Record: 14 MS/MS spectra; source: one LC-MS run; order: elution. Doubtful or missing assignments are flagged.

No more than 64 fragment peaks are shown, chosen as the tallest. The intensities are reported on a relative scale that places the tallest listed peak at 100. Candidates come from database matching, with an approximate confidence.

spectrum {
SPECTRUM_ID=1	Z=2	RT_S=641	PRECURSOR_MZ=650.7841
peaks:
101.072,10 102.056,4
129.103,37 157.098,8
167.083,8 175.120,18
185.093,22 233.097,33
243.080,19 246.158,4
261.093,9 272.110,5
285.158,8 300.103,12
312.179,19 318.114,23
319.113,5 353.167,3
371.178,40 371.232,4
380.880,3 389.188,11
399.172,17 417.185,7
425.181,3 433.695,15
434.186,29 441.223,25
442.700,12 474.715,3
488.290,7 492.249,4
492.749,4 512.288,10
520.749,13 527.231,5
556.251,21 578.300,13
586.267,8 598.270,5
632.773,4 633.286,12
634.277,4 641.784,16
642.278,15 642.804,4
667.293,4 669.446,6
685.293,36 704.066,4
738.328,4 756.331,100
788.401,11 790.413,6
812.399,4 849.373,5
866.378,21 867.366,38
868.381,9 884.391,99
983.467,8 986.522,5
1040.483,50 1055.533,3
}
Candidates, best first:
#1 EMGVQAEDEHR, probability 0.99
PTMs: none | Chemical formula: C51H81N17O21S | Matched intensity: 78% | Cleavages seen: 10 of 10 | Protein: UDP-N-acetylmuramoyl-tripeptide--D-alanyl-D-alanine ligase (murF, A0A4V0YQL1) | Order taken from the database: none
Fragment matches:
* 175.120 = y1
* 312.179 = y2
* 441.223 = y3
* 556.251 = y4
* 685.293 = y5
* 756.331 = y6
* 884.391 = y7
* 442.700 = y7++
* 983.467 = y8
* 1040.483 = y9
* 520.749 = y9++
* 586.267 = y10++
* 261.093 = b2
* 318.114 = b3
* 417.185 = b4
* 667.293 = y5-H2O
* 738.328 = y6-H2O
* 866.378 = y7-H2O
* 867.366 = y7-NH3
* 433.695 = y7-H2O++
* 434.186 = y7-NH3++
* 243.080 = b2-H2O
* 300.103 = b3-H2O
* 399.172 = b4-H2O
* 527.231 = b5-H2O
* 598.270 = b6-H2O
* 102.056 = a1
* 233.097 = a2
* 389.188 = a4
* 641.784 = precursor-H2O++
* 642.278 = precursor-NH3++
* 129.103 = internal GV-CO
* 157.098 = internal GV
* 285.158 = internal GVQ
* 101.072 = Imm-Q

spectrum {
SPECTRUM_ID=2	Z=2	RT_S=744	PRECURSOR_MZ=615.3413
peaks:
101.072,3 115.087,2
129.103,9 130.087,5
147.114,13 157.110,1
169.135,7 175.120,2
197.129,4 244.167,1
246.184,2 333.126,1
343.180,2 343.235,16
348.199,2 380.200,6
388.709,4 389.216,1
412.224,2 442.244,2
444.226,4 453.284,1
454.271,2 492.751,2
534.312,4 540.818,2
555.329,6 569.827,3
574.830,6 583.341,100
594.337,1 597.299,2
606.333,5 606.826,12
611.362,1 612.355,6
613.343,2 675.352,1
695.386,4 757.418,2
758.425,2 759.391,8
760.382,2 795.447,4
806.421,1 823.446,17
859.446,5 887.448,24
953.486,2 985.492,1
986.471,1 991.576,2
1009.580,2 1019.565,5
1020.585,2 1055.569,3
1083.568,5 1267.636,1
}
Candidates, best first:
#1 RGEVLGM[Oxidation]QPVK, probability 0.99
PTMs: oxidation on M7 | Chemical formula: C52H92N16O16S | Matched intensity: 80% | Cleavages seen: 8 of 10 | Protein: 4Fe-4S ferredoxin (C3Y92_15350, A0A4P6HQR9) | Order taken from the database: R1-E3
Fragment matches:
* 147.114 = y1
* 246.184 = y2
* 343.235 = y3
* 675.352 = y6
* 343.180 = b3
* 442.244 = b4
* 555.329 = b5
* 612.355 = b6
* 759.391 = b7
* 380.200 = b7++
* 887.448 = b8
* 444.226 = b8++
* 492.751 = b9++
* 1083.568 = b10
* 129.103 = y1-H2O
* 130.087 = y1-NH3
* 453.284 = y4-H2O
* 454.271 = y4-NH3
* 1009.580 = y10-CH4SO
* 1055.569 = y10-H2O
* 594.337 = b6-H2O
* 695.386 = b7-CH4SO
* 823.446 = b8-CH4SO
* 1019.565 = b10-CH4SO
* 859.446 = a8
* 583.341 = precursor-CH4SO++
* 606.333 = precursor-H2O++
* 606.826 = precursor-NH3++
* 333.126 = internal GM[Oxidation]Q
* 101.072 = Imm-Q

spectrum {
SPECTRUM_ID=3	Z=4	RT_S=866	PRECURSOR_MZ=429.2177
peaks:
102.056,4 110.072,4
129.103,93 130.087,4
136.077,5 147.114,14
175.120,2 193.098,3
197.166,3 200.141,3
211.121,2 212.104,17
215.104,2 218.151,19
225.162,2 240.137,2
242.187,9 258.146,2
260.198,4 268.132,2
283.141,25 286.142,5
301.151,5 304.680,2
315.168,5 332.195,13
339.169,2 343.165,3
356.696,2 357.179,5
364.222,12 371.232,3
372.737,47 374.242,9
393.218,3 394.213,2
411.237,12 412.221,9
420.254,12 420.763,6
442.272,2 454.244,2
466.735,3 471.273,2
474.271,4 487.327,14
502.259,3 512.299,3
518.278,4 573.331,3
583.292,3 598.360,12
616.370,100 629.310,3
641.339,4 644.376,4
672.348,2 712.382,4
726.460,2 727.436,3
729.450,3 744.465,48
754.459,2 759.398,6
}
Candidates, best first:
#1 ARPEQEAGYAEHLSR, probability 0.90
PTMs: none | Chemical formula: C72H112N24O25 | Matched intensity: 10% | Cleavages seen: 7 of 14 | Protein: Chromosome segregation protein SMC (C3Y92_13550, A0A4V0YR12) | Order taken from the database: A1-E4, Q5-E6, G8-Y9, H12-S14
Fragment matches:
* 175.120 = y1
* 512.299 = y4
* 641.339 = y5
* 712.382 = y6
* 356.696 = y6++
* 466.735 = y8++
* 502.259 = y9++
* 454.244 = b4
* 211.121 = b2-NH3
* 283.141 = b5-NH3++
* 102.056 = Imm-E
* 110.072 = Imm-H
* 136.077 = Imm-Y

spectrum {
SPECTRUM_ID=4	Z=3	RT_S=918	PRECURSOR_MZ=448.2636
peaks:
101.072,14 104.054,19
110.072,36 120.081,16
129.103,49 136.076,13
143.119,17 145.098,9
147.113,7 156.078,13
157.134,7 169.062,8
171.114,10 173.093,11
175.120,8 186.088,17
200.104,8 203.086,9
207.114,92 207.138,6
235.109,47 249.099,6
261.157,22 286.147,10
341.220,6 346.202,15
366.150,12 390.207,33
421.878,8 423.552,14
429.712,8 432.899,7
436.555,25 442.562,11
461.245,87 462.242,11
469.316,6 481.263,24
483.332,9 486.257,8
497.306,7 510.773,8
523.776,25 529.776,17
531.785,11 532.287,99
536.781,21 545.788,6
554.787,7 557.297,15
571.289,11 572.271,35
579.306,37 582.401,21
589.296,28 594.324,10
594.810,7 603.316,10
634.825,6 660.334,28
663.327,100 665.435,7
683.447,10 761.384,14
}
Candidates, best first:
#1 LKALGVTAQAEGGK, probability 0.90
PTMs: none | Chemical formula: C58H103N17O19 | Matched intensity: 21% | Cleavages seen: 6 of 13 | Protein: Outer membrane protein assembly factor BamA (bamA, A0A4P6HHS7) | Order taken from the database: L1-G5, Q9-E11
Fragment matches:
* 147.113 = y1
* 261.157 = y3
* 589.296 = y6
* 660.334 = y7
* 761.384 = y8
* 483.332 = b5
* 582.401 = b6
* 683.447 = b7
* 129.103 = y1-H2O
* 571.289 = y6-H2O
* 572.271 = y6-NH3
* 286.147 = y6-H2O++
* 665.435 = b7-H2O
* 101.072 = Imm-Q

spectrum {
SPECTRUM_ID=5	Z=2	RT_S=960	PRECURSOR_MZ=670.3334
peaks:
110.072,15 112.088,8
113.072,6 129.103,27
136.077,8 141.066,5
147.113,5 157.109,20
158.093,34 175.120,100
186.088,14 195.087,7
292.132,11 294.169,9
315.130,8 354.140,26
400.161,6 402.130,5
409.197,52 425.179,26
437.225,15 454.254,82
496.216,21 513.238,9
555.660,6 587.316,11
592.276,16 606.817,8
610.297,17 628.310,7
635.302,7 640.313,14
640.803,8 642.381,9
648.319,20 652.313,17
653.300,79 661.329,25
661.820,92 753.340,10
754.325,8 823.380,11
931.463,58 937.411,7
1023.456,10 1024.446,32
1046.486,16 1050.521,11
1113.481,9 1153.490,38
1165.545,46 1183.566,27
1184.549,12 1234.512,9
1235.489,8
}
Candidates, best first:
#1 RHDGWTPSIDR, probability 0.99
PTMs: none | Chemical formula: C57H86N20O18 | Matched intensity: 48% | Cleavages seen: 7 of 10 | Protein: asparagine synthase (glutamine-hydrolyzing) (asnB, A0A4P6HQK1) | Order taken from the database: G4-T6, P7-S8
Fragment matches:
* 175.120 = y1
* 587.316 = y5
* 931.463 = y8
* 1046.486 = y9
* 1183.566 = y10
* 592.276 = y10++
* 294.169 = b2
* 409.197 = b3
* 753.340 = b6
* 937.411 = b8
* 1050.521 = b9
* 1165.545 = b10
* 157.109 = y1-H2O
* 158.093 = y1-NH3
* 661.329 = precursor-H2O++
* 661.820 = precursor-NH3++
* 110.072 = Imm-H
* 112.088 = Imm-R-NH3

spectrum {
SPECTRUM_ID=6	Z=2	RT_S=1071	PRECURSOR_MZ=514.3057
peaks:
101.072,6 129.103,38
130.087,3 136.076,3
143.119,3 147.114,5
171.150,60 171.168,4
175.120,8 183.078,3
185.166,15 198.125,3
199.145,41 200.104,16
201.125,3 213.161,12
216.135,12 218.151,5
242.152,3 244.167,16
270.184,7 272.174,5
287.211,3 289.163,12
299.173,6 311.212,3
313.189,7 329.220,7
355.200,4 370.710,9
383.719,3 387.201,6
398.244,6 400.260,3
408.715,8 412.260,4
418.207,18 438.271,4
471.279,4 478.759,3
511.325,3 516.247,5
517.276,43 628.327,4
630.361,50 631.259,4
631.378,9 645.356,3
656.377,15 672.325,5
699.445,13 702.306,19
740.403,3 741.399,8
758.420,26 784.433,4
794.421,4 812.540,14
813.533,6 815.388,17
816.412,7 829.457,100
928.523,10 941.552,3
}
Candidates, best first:
#1 VVAQLVEGGR, probability 0.90
PTMs: none | Chemical formula: C44H78N14O14 | Matched intensity: 63% | Cleavages seen: 8 of 9 | Protein: Peptidase (C3Y92_02845, A0A4V0YQG6) | Order taken from the database: none
Fragment matches:
* 175.120 = y1
* 289.163 = y3
* 418.207 = y4
* 517.276 = y5
* 630.361 = y6
* 758.420 = y7
* 829.457 = y8
* 928.523 = y9
* 199.145 = b2
* 270.184 = b3
* 398.244 = b4
* 511.325 = b5
* 740.403 = y7-H2O
* 741.399 = y7-NH3
* 370.710 = y7-H2O++
* 171.150 = a2
* 185.166 = internal LV-CO
* 200.104 = internal AQ
* 213.161 = internal LV
* 242.152 = internal QL
* 299.173 = internal VAQ
* 313.189 = internal AQL
* 412.260 = internal VAQL
* 101.072 = Imm-Q

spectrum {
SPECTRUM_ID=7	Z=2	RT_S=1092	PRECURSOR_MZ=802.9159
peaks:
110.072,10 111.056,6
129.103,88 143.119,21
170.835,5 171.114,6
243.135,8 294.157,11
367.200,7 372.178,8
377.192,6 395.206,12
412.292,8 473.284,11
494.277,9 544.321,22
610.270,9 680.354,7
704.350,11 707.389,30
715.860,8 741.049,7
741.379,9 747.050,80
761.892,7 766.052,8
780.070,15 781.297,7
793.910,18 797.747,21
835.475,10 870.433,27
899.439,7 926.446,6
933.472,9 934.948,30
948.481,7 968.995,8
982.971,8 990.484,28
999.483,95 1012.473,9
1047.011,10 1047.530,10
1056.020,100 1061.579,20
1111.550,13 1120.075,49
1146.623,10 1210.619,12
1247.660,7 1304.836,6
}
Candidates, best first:
#1 VGHTVVANM[Oxidation]LEAGYK, probability 0.90
PTMs: oxidation on M9 | Chemical formula: C70H113N19O22S | Matched intensity: 23% | Cleavages seen: 5 of 14 | Protein: Acyl-CoA synthetase (C3Y92_09500, A0A4P6HLJ4) | Order taken from the database: V1-H3, A7-A12, G13-K15
Fragment matches:
* 367.200 = y3
* 1012.473 = y9
* 1111.550 = y10
* 1210.619 = y11
* 294.157 = b3
* 395.206 = b4
* 494.277 = b5
* 948.481 = y9-CH4SO
* 1146.623 = y11-CH4SO
* 715.860 = y13-H2O++
* 377.192 = b4-H2O
* 129.103 = a2
* 793.910 = precursor-H2O++
* 110.072 = Imm-H

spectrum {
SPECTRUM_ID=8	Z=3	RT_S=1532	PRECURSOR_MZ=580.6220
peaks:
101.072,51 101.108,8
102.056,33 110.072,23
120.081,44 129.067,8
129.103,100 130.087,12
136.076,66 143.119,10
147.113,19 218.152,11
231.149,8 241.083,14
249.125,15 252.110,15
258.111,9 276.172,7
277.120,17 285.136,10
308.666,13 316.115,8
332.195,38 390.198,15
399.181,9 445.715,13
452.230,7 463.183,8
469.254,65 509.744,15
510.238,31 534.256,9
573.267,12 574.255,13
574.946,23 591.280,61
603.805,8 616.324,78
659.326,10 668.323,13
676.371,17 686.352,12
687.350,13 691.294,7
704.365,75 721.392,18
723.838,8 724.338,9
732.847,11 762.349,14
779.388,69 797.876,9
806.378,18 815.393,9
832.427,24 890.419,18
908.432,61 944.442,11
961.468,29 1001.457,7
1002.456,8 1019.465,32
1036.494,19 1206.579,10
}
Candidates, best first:
#1 KFEEGLQEYFHNAK, probability 0.99
PTMs: none | Chemical formula: C80H114N20O24 | Matched intensity: 91% | Cleavages seen: 13 of 13 | Protein: ATP synthase subunit alpha (atpA, A0A4P6HP40) | Order taken from the database: none
Fragment matches:
* 147.113 = y1
* 218.152 = y2
* 332.195 = y3
* 469.254 = y4
* 616.324 = y5
* 308.666 = y5++
* 779.388 = y6
* 390.198 = y6++
* 908.432 = y7
* 1036.494 = y8
* 603.805 = y10++
* 668.323 = y11++
* 732.847 = y12++
* 806.378 = y13++
* 276.172 = b2
* 534.256 = b4
* 591.280 = b5
* 704.365 = b6
* 832.427 = b7
* 961.468 = b8
* 129.103 = y1-H2O
* 130.087 = y1-NH3
* 452.230 = y4-NH3
* 890.419 = y7-H2O
* 445.715 = y7-H2O++
* 1019.465 = y8-NH3
* 509.744 = y8-H2O++
* 510.238 = y8-NH3++
* 723.838 = y12-H2O++
* 724.338 = y12-NH3++
* 573.267 = b5-H2O
* 574.255 = b5-NH3
* 686.352 = b6-H2O
* 815.393 = b7-NH3
* 944.442 = b8-NH3
* 101.108 = a1
* 676.371 = a6
* 574.946 = precursor-NH3+++
* 249.125 = internal FE-CO
* 252.110 = internal HN
* 258.111 = internal QE
* 277.120 = internal FE
* 285.136 = internal FH
* 316.115 = internal EEG
* 399.181 = internal FHN
* 463.183 = internal FEEG
* 101.072 = Imm-Q
* 102.056 = Imm-E
* 110.072 = Imm-H
* 120.081 = Imm-F
* 136.076 = Imm-Y

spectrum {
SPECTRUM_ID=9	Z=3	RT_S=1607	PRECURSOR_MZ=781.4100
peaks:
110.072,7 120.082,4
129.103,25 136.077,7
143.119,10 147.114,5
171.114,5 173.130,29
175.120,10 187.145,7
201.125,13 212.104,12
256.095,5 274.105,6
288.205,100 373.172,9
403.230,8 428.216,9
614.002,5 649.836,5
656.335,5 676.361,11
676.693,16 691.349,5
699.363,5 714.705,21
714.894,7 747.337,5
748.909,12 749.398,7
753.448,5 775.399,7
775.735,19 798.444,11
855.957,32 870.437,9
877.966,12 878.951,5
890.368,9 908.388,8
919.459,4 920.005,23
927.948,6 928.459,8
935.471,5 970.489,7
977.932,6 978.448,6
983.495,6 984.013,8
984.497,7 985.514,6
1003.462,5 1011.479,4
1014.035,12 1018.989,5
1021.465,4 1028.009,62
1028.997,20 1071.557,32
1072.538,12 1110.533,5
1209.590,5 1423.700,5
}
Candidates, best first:
#1 SIDGMKDVVVFHSGRVPDDIR, probability 0.99
PTMs: none | Chemical formula: C101H164N30O32S | Matched intensity: 64% | Cleavages seen: 12 of 20 | Protein: Cytochrome c nitrite reductase small subunit (nrfH, A0A4P6HNN9) | Order taken from the database: S1-I2, F11-D18
Fragment matches:
* 175.120 = y1
* 288.205 = y2
* 403.230 = y3
* 649.836 = y11++
* 699.363 = y12++
* 748.909 = y13++
* 798.444 = y14++
* 855.957 = y15++
* 920.005 = y16++
* 985.514 = y17++
* 1014.035 = y18++
* 676.361 = y18+++
* 1071.557 = y19++
* 714.705 = y19+++
* 201.125 = b2
* 373.172 = b4
* 747.337 = b7
* 970.489 = b18++
* 1028.009 = b19++
* 928.459 = b9-NH3
* 656.335 = b12-NH3++
* 1018.989 = b19-H2O++
* 173.130 = a2
* 775.399 = precursor-H2O+++
* 775.735 = precursor-NH3+++
* 110.072 = Imm-H
* 120.082 = Imm-F
* 676.693 = y18+++ isotope

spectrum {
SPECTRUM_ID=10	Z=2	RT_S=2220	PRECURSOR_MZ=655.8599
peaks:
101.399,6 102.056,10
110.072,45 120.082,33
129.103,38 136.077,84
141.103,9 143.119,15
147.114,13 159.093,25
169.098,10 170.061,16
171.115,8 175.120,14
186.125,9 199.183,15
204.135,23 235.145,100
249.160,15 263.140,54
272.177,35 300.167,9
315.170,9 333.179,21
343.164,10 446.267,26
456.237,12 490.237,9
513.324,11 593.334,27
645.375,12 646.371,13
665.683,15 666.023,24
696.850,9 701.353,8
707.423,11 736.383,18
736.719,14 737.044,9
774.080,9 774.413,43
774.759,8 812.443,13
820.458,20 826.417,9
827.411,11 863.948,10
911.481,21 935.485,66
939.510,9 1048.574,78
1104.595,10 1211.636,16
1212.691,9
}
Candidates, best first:
#1 VYIDNLFLEGK, probability 0.99
PTMs: none | Chemical formula: C62H95N13O18 | Matched intensity: 55% | Cleavages seen: 9 of 10 | Protein: BREX-3 system phosphatase PglZ (pglZ, A0A4P6HJP2) | Order taken from the database: N5-L6
Fragment matches:
* 147.114 = y1
* 204.135 = y2
* 333.179 = y3
* 446.267 = y4
* 593.334 = y5
* 820.458 = y7
* 935.485 = y8
* 1048.574 = y9
* 1211.636 = y10
* 263.140 = b2
* 129.103 = y1-H2O
* 186.125 = y2-H2O
* 315.170 = y3-H2O
* 701.353 = b6-NH3
* 235.145 = a2
* 343.164 = internal IDN
* 102.056 = Imm-E
* 120.082 = Imm-F
* 136.077 = Imm-Y

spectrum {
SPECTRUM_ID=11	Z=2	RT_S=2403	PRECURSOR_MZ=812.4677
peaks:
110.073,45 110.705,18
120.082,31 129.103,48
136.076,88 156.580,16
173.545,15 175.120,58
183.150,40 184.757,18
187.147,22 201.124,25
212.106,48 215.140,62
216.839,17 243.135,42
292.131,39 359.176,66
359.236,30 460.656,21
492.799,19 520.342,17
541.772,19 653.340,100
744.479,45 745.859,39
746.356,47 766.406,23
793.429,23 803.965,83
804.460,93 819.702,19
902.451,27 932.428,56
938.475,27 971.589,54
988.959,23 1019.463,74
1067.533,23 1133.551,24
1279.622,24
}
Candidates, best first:
#1 RNAPVDLVSLAEALR, probability 0.90
PTMs: none | Chemical formula: C70H122N22O22 | Matched intensity: 28% | Cleavages seen: 4 of 14 | Protein: Replicative DNA helicase (C3Y92_12510, A0A4V0YQZ3) | Order taken from the database: R1-D6, V8-E12, A13-L14
Fragment matches:
* 175.120 = y1
* 359.236 = y3
* 971.589 = y9
* 653.340 = b6
* 766.406 = b7
* 803.965 = precursor-NH3++
* 804.460 = precursor-NH3++ isotope

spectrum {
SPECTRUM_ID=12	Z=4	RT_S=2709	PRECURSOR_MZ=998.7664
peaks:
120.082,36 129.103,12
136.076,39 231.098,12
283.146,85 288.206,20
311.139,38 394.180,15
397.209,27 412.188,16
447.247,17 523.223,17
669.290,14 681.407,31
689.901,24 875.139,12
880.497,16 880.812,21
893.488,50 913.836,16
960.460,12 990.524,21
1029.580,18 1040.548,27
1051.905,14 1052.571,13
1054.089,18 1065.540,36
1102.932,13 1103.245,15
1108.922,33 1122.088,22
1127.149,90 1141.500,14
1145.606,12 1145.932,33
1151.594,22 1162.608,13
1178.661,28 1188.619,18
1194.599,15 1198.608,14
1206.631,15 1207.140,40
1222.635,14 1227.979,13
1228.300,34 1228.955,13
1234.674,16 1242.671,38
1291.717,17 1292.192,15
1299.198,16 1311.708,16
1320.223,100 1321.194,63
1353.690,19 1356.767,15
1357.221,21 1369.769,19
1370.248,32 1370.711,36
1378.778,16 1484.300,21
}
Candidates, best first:
#1 FYTEQGNWDLVGNNTPVFFLRDPLKFPDLNHAVK, probability 0.90
PTMs: none | Chemical formula: C187H271N47O51 | Matched intensity: 45% | Cleavages seen: 12 of 33 | Protein: Catalase (C3Y92_04790, A0A4P6HIF8) | Order taken from the database: F1-Y2, E4-Q5, G6-L10, N14-T15, P16-D22, P23-K25, P27-D28, L29-K34
Fragment matches:
* 681.407 = y6
* 893.488 = y8
* 447.247 = y8++
* 1040.548 = y9
* 1378.778 = y12
* 689.901 = y12++
* 1127.149 = y19++
* 1234.674 = y21++
* 1291.717 = y22++
* 1320.223 = y23++
* 1369.769 = y24++
* 1227.979 = y32+++
* 311.139 = b2
* 412.188 = b3
* 669.290 = b5
* 129.103 = y1-H2O
* 1311.708 = y23-NH3++
* 394.180 = b3-H2O
* 523.223 = b4-H2O
* 283.146 = a2
* 231.098 = internal TE
* 120.082 = Imm-F
* 136.076 = Imm-Y

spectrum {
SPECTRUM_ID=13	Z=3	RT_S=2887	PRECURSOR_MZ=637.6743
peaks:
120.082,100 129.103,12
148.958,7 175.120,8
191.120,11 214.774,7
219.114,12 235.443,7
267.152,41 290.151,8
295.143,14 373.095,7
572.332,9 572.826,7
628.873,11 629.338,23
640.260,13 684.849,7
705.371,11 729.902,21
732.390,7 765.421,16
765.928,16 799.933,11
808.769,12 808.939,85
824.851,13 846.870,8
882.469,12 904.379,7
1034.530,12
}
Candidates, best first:
#1 FFSASDIVGTAIEIERR, probability 0.90
PTMs: none | Chemical formula: C85H135N23O27 | Matched intensity: 65% | Cleavages seen: 7 of 16 | Protein: Rubrerythrin (C3Y92_00590, A0A4P6HGD8) | Order taken from the database: S5-D6, V8-R16
Fragment matches:
* 175.120 = y1
* 572.332 = y10++
* 628.873 = y11++
* 729.902 = y13++
* 765.421 = y14++
* 808.939 = y15++
* 882.469 = y16++
* 295.143 = b2
* 799.933 = y15-H2O++
* 267.152 = a2
* 120.082 = Imm-F
* 765.928 = y14++ isotope

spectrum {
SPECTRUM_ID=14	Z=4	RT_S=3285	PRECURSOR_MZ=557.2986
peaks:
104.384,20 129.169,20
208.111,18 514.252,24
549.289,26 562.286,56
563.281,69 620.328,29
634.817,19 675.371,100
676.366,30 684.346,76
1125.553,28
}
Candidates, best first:
#1 GFDVHHYLGVLEAILDQTAK, probability 0.60
Fragment matches:
* 562.286 = y5
* 675.371 = y6
* 1125.553 = b10
* 563.281 = b10++
* 684.346 = b12++

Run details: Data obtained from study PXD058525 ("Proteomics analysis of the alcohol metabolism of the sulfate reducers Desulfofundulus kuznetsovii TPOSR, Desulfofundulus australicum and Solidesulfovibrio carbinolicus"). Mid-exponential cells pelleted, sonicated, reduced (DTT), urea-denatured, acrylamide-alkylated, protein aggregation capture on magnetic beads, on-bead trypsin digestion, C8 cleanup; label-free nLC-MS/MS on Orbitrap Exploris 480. Sample details: material: cells; genotype: wild type; treatment: electron donor: methanol; dose: 20 mM; medium: sulfate basal medium with cobalt and vitamin B12; time: mid-exponential phase. Cleaved with trypsin. Measured on Orbitrap Exploris 480 (HCD).